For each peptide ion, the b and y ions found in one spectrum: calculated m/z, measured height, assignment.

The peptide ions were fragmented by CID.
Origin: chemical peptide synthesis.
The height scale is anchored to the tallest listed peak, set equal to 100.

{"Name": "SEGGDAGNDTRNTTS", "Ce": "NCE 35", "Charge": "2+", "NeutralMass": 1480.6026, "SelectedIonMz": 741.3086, "peak_list": [[331.125, 2, "b(4)+"], [422.188, 4, "y(4)+"], [446.152, 18, "b(5)+"], [483.218, 1, "y(9)++"], [517.189, 6, "b(6)+"], [518.736, 2, "y(10)++"], [530.718, 5, "b(11)++"], [574.210, 6, "b(7)+"], [576.250, 1, "y(11)++"], [578.289, 14, "y(5)+"], [587.740, 5, "b(12)++"], [604.761, 4, "y(12)++"], [633.271, 54, "y(13)++"], [638.263, 64, "b(13)++"], [679.337, 100, "y(6)+"], [688.787, 88, "b(14)++"], [697.793, 8, "y(14)++"], [794.364, 11, "y(7)+"], [803.280, 20, "b(9)+"], [904.328, 9, "b(10)+"], [908.407, 18, "y(8)+"], [965.428, 39, "y(9)+"], [1036.465, 42, "y(10)+"], [1060.429, 25, "b(11)+"], [1151.492, 6, "y(11)+"], [1174.472, 11, "b(12)+"], [1208.514, 1, "y(12)+"], [1265.535, 9, "y(13)+"], [1275.520, 12, "b(13)+"]]}

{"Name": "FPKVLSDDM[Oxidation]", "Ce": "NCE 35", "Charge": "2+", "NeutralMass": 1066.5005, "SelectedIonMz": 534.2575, "peak_list": [[166.053, 22, "y(1)+"], [245.128, 12, "b(2)+"], [281.080, 44, "y(2)+"], [373.223, 15, "b(3)+"], [394.221, 1, "b(7)++"], [396.107, 13, "y(3)+"], [451.735, 41, "b(8)++"], [460.723, 76, "y(8)++"], [472.292, 27, "b(4)+"], [483.139, 81, "y(4)+"], [585.376, 100, "b(5)+"], [596.223, 22, "y(5)+"], [672.408, 25, "b(6)+"], [695.292, 20, "y(6)+"], [787.435, 49, "b(7)+"], [823.387, 33, "y(7)+"], [902.462, 77, "b(8)+"], [920.439, 18, "y(8)+"]]}

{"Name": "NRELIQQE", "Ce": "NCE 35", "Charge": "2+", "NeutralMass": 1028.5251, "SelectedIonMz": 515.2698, "peak_list": [[148.060, 2, "y(1)+"], [257.143, 3, "b(4)++"], [271.151, 9, "b(2)+"], [276.119, 30, "y(2)+"], [313.685, 1, "b(5)++"], [377.714, 9, "b(6)++"], [400.194, 9, "b(3)+"], [404.178, 45, "y(3)+"], [441.743, 39, "b(7)++"], [626.362, 100, "b(5)+"], [630.346, 2, "y(5)+"], [754.421, 58, "b(6)+"], [759.388, 7, "y(6)+"], [882.479, 19, "b(7)+"]]}

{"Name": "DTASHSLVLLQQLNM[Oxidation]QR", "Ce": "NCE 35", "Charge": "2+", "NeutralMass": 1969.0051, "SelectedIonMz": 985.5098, "peak_list": [[303.178, 4, "y(2)+"], [450.213, 7, "y(3)+"], [512.210, 11, "b(5)+"], [564.256, 30, "y(4)+"], [599.242, 14, "b(6)+"], [677.340, 23, "y(5)+"], [712.326, 27, "b(7)+"], [798.438, 29, "y(13)++"], [805.398, 46, "y(6)+"], [811.394, 77, "b(8)+"], [834.425, 2, "b(15)++"], [841.954, 11, "y(14)++"], [877.473, 9, "y(15)++"], [924.479, 64, "b(9)+"], [927.996, 45, "y(16)++"], [933.457, 71, "y(7)+"], [1037.563, 52, "b(10)+"], [1046.541, 57, "y(8)+"], [1159.625, 100, "y(9)+"], [1165.621, 30, "b(11)+"], [1258.694, 41, "y(10)+"], [1293.680, 18, "b(12)+"], [1371.778, 23, "y(11)+"], [1406.764, 30, "b(13)+"], [1458.810, 32, "y(12)+"], [1520.807, 11, "b(14)+"], [1595.869, 2, "y(13)+"], [1667.842, 5, "b(15)+"], [1795.901, 7, "b(16)+"]]}

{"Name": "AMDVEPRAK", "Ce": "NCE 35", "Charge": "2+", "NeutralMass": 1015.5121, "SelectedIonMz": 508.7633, "peak_list": [[147.113, 3, "y(1)+"], [203.085, 16, "b(2)+"], [218.150, 1, "y(2)+"], [300.677, 2, "y(5)++"], [318.112, 41, "b(3)+"], [350.211, 11, "y(6)++"], [374.251, 3, "y(3)+"], [407.725, 63, "y(7)++"], [417.180, 13, "b(4)+"], [435.711, 3, "b(8)++"], [471.304, 100, "y(4)+"], [473.245, 33, "y(8)++"], [546.223, 12, "b(5)+"], [600.346, 48, "y(5)+"], [699.415, 31, "y(6)+"], [799.377, 2, "b(7)+"], [814.442, 56, "y(7)+"], [870.414, 26, "b(8)+"]]}

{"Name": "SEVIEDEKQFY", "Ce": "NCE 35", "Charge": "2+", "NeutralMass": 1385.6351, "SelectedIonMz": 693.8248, "peak_list": [[217.082, 15, "b(2)+"], [316.150, 28, "b(3)+"], [329.150, 33, "y(2)+"], [429.234, 15, "b(4)+"], [457.208, 6, "y(3)+"], [529.754, 29, "b(9)++"], [558.277, 12, "b(5)+"], [585.303, 27, "y(4)+"], [603.288, 100, "b(10)++"], [673.304, 8, "b(6)+"], [714.346, 11, "y(5)+"], [802.346, 14, "b(7)+"], [829.373, 31, "y(6)+"], [930.441, 16, "b(8)+"], [958.415, 46, "y(7)+"], [1058.500, 83, "b(9)+"], [1071.499, 25, "y(8)+"], [1170.568, 9, "y(9)+"], [1205.568, 46, "b(10)+"]]}

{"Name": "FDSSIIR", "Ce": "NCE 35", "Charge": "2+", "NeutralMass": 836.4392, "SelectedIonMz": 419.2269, "peak_list": [[175.119, 7, "y(1)+"], [244.663, 1, "y(4)++"], [263.103, 62, "b(2)+"], [288.203, 12, "y(2)+"], [350.135, 7, "b(3)+"], [401.287, 30, "y(3)+"], [437.167, 2, "b(4)+"], [488.319, 12, "y(4)+"], [550.251, 3, "b(5)+"], [575.351, 100, "y(5)+"], [663.335, 2, "b(6)+"], [690.378, 11, "y(6)+"]]}

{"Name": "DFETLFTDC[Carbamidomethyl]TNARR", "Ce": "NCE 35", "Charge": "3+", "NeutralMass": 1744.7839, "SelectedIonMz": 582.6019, "peak_list": [[175.119, 2, "y(1)+"], [263.103, 14, "b(2)+"], [389.193, 3, "y(6)++"], [392.145, 6, "b(3)+"], [446.706, 4, "y(7)++"], [493.193, 5, "b(4)+"], [497.230, 11, "y(8)++"], [570.764, 49, "y(9)++"], [606.277, 6, "b(5)+"], [627.306, 19, "y(10)++"], [677.830, 48, "y(11)++"], [742.352, 100, "y(12)++"], [753.345, 2, "b(6)+"]]}

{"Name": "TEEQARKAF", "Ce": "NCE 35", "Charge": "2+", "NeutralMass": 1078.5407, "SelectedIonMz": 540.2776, "peak_list": [[166.086, 4, "y(1)+"], [231.098, 21, "b(2)+"], [237.123, 7, "y(2)+"], [360.140, 6, "b(3)+"], [360.711, 6, "y(6)++"], [365.218, 6, "y(3)+"], [422.220, 11, "b(7)++"], [425.233, 53, "y(7)++"], [457.738, 100, "b(8)++"], [488.199, 2, "b(4)+"], [489.754, 13, "y(8)++"], [521.319, 10, "y(4)+"], [559.236, 2, "b(5)+"], [592.357, 18, "y(5)+"], [715.337, 11, "b(6)+"], [720.415, 23, "y(6)+"], [843.432, 17, "b(7)+"], [849.458, 32, "y(7)+"], [914.469, 2, "b(8)+"]]}

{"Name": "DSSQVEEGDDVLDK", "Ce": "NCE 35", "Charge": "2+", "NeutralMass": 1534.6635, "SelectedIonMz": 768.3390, "peak_list": [[262.140, 8, "y(2)+"], [375.224, 14, "y(3)+"], [418.157, 7, "b(4)+"], [474.292, 6, "y(4)+"], [517.225, 29, "b(5)+"], [589.319, 11, "y(5)+"], [623.794, 9, "y(11)++"], [646.268, 15, "b(6)+"], [667.310, 30, "y(12)++"], [704.346, 10, "y(6)+"], [710.826, 2, "y(13)++"], [761.368, 28, "y(7)+"], [775.310, 1, "b(7)+"], [832.332, 4, "b(8)+"], [890.410, 39, "y(8)+"], [947.359, 5, "b(9)+"], [1019.453, 100, "y(9)+"], [1062.386, 4, "b(10)+"], [1118.521, 41, "y(10)+"], [1161.454, 14, "b(11)+"], [1246.580, 3, "y(11)+"], [1274.538, 10, "b(12)+"], [1389.565, 8, "b(13)+"]]}

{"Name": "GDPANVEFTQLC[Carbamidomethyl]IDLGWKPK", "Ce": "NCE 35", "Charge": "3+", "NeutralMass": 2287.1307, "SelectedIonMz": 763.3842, "peak_list": [[554.257, 17, "b(6)+"], [803.427, 17, "y(13)++"], [867.948, 100, "y(14)++"], [917.482, 50, "y(15)++"], [974.503, 67, "y(16)++"], [1010.022, 25, "y(17)++"], [1058.548, 58, "y(18)++"], [1059.474, 25, "b(10)+"]]}

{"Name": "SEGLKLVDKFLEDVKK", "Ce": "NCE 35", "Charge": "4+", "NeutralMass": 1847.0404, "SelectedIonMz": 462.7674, "peak_list": [[187.642, 7, "y(3)++"], [217.082, 6, "b(2)+"], [245.155, 1, "y(4)++"], [336.203, 1, "y(8)+++"], [374.276, 2, "y(3)+"], [439.753, 2, "y(7)++"], [445.262, 4, "y(11)+++"], [453.922, 4, "b(12)+++"], [487.961, 3, "y(12)+++"], [489.303, 2, "y(4)+"], [503.800, 2, "y(8)++"], [525.655, 1, "y(13)+++"], [544.663, 100, "y(14)+++"], [561.314, 4, "y(9)++"], [587.677, 8, "y(15)+++"], [610.848, 5, "y(10)++"], [618.346, 1, "y(5)+"], [667.390, 4, "y(11)++"], [680.380, 2, "b(12)++"], [731.430, 2, "y(6)+"], [737.893, 13, "b(13)++"]]}